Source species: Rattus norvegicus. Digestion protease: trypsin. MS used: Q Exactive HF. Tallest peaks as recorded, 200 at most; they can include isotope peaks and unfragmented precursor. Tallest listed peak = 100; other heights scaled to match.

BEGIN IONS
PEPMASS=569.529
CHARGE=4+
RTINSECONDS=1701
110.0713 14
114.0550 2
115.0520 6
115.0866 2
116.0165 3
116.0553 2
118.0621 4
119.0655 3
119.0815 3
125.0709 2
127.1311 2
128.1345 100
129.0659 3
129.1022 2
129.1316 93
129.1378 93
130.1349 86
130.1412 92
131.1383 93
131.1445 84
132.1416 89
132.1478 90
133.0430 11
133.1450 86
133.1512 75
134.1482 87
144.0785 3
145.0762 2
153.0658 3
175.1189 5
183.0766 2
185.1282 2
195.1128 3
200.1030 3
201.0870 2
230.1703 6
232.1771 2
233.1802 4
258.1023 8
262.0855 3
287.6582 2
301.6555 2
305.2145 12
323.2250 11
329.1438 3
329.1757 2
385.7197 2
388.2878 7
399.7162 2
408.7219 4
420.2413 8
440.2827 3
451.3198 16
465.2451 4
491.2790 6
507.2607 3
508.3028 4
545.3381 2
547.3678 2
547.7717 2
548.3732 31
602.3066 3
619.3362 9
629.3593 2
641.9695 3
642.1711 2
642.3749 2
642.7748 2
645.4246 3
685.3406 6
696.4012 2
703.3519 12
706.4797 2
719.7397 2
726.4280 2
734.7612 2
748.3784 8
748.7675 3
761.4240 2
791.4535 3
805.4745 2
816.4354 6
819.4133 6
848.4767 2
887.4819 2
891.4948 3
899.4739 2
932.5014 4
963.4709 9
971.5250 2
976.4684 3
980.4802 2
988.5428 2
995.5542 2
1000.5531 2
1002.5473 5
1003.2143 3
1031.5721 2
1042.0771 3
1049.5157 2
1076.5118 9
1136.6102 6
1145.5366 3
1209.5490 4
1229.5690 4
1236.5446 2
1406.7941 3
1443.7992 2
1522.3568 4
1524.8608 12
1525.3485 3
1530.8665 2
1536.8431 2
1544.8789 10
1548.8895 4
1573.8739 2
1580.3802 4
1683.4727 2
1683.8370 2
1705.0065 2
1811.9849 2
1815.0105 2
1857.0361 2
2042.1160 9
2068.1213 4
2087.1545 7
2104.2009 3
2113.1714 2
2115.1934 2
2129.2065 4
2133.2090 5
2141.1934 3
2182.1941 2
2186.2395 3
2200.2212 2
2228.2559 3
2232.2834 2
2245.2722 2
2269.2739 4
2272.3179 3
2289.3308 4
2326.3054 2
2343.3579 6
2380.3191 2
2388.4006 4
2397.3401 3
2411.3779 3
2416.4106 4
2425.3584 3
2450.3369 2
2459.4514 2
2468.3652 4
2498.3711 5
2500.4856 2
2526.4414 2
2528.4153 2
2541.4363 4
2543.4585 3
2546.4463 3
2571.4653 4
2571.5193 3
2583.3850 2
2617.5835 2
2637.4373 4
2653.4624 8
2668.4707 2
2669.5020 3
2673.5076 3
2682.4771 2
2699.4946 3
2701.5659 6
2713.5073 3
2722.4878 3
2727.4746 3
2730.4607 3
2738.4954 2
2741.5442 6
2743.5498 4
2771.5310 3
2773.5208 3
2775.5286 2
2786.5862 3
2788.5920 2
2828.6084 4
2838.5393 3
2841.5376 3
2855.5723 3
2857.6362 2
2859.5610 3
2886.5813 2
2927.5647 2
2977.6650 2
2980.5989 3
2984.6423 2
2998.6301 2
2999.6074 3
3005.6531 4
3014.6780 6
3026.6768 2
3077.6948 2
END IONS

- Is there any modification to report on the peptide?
  Yes. Mods: a TMTpro tag on the N-terminus, carbamidomethylation on C1, oxidation on M5, carbamidomethylation on C7, carbamidomethylation on C11 and a TMTpro tag on K13.

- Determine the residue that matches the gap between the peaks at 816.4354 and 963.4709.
  Gap of 147.0355 observed, consistent with residue mass 147.0354 for methionine (M) with oxidation.

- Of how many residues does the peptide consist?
  13 residues.

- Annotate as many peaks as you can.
  451.3198 -> y1; 548.3732 -> y2; 465.2451 -> b1; 602.3066 -> b2; 301.6555 -> b2 2+; 703.3519 -> b3; 816.4354 -> b4; 408.7219 -> b4 2+; 963.4709 -> b5; 685.3406 -> b3-H2O; 399.7162 -> b4-H2O 2+; 899.4739 -> b5-CH4SO; 110.0713 -> Imm-H; 133.0430 -> Imm-C(cam); 305.2145 -> intact tag; 127.1311 -> reporter ion; 128.1345 -> reporter ion; 129.1316 -> reporter ion; 129.1378 -> reporter ion; 130.1349 -> reporter ion; 130.1412 -> reporter ion; 131.1383 -> reporter ion; 131.1445 -> reporter ion; 132.1416 -> reporter ion; 132.1478 -> reporter ion; 133.1450 -> reporter ion; 133.1512 -> reporter ion; 134.1482 -> reporter ion

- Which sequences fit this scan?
  [+304.2071]-C[+57.0215]HTIM[+15.9949]NC[+57.0215]TQTC[+57.0215]PK[+304.2071], 99%

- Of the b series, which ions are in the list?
  b1, b2, b3, b4 and b5.

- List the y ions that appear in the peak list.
  y1 and y2.